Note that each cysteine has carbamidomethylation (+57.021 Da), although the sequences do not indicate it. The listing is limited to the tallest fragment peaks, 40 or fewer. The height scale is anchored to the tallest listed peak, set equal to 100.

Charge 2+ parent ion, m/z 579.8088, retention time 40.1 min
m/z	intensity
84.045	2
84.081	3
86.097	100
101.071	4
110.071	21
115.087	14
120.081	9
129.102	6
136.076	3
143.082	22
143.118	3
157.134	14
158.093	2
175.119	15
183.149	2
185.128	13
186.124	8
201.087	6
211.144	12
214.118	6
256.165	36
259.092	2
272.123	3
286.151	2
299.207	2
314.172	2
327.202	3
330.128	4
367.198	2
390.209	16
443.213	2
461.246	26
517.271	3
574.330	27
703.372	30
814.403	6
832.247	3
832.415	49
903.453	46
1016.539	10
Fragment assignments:
  84.045 imm. E-H2O
  86.097 imm. L/I
  101.071 imm. Q
  115.087 a2
  143.082 b2
  157.134 int(AL-CO)
  158.093 y1-NH3
  175.119 y1
  185.128 int(AL)
  201.087 int(AE)
  256.165 b3
  259.092 int(EE)
  286.151 y2-NH3
  299.207 a4
  314.172 int(LAE)
  327.202 b4
  330.128 int(AEE)
  390.209 y3
  443.213 int(LAEE)
  461.246 y4
  574.330 y5
  703.372 y6
  814.403 y7-H2O
  832.415 y7
  903.453 y8
  1016.539 y9
Interpretation: AALAEELASQR
Posterior probability: 99%
Other contenders: n/a
Formula: C48H83N15O18
Intensity explained: 85%
Bond coverage: 8 of 10
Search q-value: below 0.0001
Neutral mass: 1157.603 Da
Residues the ladder does not order: S9-Q10

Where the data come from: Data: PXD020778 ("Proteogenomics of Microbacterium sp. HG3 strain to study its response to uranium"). organism=Microbacterium sp. Cleavage enzyme: trypsin. Spectra were acquired on Q Exactive HF.